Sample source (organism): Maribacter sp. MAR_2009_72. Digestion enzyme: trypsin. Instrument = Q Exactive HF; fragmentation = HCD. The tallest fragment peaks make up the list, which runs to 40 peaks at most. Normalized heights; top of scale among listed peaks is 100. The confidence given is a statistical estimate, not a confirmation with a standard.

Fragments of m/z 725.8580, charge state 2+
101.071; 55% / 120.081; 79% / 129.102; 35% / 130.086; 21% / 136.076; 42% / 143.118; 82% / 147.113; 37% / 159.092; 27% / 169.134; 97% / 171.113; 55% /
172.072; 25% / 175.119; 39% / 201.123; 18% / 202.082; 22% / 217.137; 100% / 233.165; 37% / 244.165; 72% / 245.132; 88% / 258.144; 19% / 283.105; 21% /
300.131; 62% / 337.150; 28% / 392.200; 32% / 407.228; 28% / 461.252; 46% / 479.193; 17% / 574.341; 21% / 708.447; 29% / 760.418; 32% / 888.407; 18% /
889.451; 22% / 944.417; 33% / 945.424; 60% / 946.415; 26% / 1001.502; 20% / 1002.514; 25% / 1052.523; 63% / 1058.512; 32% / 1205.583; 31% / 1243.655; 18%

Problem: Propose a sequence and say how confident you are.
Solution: GNQVYEWLWQK - 99%

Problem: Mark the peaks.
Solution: 101.071 Imm-Q; 129.102 y1-H2O+; 130.086 y1-NH3+; 136.076 Imm-Y; 147.113 y1+; 159.092 Imm-W; 172.072 b2+; 258.144 y2-NH3+; 283.105 b3-NH3+; 300.131 b3+; 461.252 y3+; 479.193 internal YEW; 574.341 y4+; 760.418 y5+; 889.451 y6+; 1052.523 y7+

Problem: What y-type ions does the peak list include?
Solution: y1, y3, y4, y5, y6 and y7.